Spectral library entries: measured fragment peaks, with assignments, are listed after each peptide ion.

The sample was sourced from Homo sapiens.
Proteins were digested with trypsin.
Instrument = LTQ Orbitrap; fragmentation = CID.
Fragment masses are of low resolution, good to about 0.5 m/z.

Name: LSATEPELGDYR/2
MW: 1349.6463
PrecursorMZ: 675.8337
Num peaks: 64
338.32 13 y(2)
344.32 9
349.01 5
371.26 8
381.27 7
435.23 5 y(3)-H2O
441.22 5
459.59 5
466.46 9
471.19 10
480.86 7
484.18 20 b(5)-H2O
489.33 5
502.20 14 b(5)
510.72 6
527.88 10
534.79 6
537.58 10
549.02 12
553.68 7
559.21 5
562.02 5
564.40 7
574.58 5
575.93 22 y(10)²⁺
594.48 9
599.75 5
600.82 5
609.43 6
616.82 5
620.44 12
623.62 6
625.63 21
628.65 7
632.31 11
635.08 7
648.46 6
654.60 9
656.17 7
657.52 16
658.54 22
660.81 6
661.75 5
663.82 11
666.10 37
684.36 5
692.99 6
693.64 6
813.71 11
822.73 9
832.90 6
841.42 11 b(8)
849.43 100 y(7)
850.39 17 y(7) M+1
951.18 17
978.36 14 y(8)
983.42 11
1005.26 8
1013.44 18 b(10)
1054.97 6
1079.64 10 y(9)
1137.44 5
1150.68 6 y(10)
1152.49 11
Confidence: confident